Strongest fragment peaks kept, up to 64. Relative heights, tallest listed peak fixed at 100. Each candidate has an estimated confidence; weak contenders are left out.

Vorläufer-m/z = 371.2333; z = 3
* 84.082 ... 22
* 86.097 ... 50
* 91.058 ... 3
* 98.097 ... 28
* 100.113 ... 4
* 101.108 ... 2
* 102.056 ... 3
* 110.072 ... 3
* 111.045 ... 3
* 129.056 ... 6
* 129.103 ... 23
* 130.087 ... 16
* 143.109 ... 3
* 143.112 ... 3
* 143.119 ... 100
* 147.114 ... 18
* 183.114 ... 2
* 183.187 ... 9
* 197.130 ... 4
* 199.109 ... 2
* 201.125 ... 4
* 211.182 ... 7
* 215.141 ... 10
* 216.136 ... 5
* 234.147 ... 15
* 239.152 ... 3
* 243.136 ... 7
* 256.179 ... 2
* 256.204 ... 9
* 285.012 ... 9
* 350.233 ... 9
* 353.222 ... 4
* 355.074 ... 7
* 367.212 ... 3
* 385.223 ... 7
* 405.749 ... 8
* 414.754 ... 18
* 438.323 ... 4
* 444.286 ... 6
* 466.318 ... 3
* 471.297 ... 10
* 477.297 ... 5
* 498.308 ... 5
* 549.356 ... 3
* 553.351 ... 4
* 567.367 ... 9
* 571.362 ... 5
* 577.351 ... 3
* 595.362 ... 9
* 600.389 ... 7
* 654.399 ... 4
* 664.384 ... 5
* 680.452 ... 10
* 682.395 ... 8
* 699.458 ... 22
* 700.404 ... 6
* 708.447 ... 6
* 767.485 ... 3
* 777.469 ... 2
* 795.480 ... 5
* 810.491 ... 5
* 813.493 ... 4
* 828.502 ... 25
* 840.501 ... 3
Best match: (ac)-KLDIIRPSK
Confidence in the match: 98%
Mods: acetylation on the N-terminus; Molecular formula: C50H90N14O14; Calculated mass: 1110.6761 Da; Precursor error: +1.8 ppm; Observed mass: 1110.678 Da
Fragment assignments:
* 84.082 ... 22 immonium K-NH3
* 86.097 ... 50 immonium L/I
* 91.058 ... 3 ?
* 98.097 ... 28 ?
* 100.113 ... 4 ?
* 101.108 ... 2 immonium K
* 102.056 ... 3 ?
* 110.072 ... 3 ?
* 111.045 ... 3 ?
* 129.056 ... 6 ?
* 129.103 ... 23 y1-H2O
* 130.087 ... 16 y1-NH3
* 143.109 ... 3 ?
* 143.112 ... 3 ?
* 143.119 ... 100 a1
* 147.114 ... 18 y1
* 183.114 ... 2 ?
* 183.187 ... 9 ?
* 197.130 ... 4 ?
* 199.109 ... 2 ?
* 201.125 ... 4 ?
* 211.182 ... 7 ?
* 215.141 ... 10 ?
* 216.136 ... 5 y2-H2O
* 234.147 ... 15 y2
* 239.152 ... 3 ?
* 243.136 ... 7 ?
* 256.179 ... 2 ?
* 256.204 ... 9 a2
* 285.012 ... 9 ?
* 350.233 ... 9 ?
* 353.222 ... 4 ?
* 355.074 ... 7 ?
* 367.212 ... 3 ?
* 385.223 ... 7 ?
* 405.749 ... 8 y7-H2O^2
* 414.754 ... 18 y7^2
* 438.323 ... 4 ?
* 444.286 ... 6 ?
* 466.318 ... 3 ?
* 471.297 ... 10 y8^2
* 477.297 ... 5 ?
* 498.308 ... 5 internal DIIR
* 549.356 ... 3 ?
* 553.351 ... 4 ?
* 567.367 ... 9 ?
* 571.362 ... 5 ?
* 577.351 ... 3 ?
* 595.362 ... 9 ?
* 600.389 ... 7 y5
* 654.399 ... 4 ?
* 664.384 ... 5 ?
* 680.452 ... 10 ?
* 682.395 ... 8 ?
* 699.458 ... 22 ?
* 700.404 ... 6 ?
* 708.447 ... 6 ?
* 767.485 ... 3 ?
* 777.469 ... 2 ?
* 795.480 ... 5 ?
* 810.491 ... 5 y7-H2O
* 813.493 ... 4 ?
* 828.502 ... 25 y7
* 840.501 ... 3 ?

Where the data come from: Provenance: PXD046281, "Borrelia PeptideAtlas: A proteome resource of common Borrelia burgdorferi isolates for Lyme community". Organism: Borreliella burgdorferi. Conditions of this sample: run type: fraction series; strain: B31-5A4; extract: total proteome, high pH reversed-phase fractionation; fraction: fraction 9.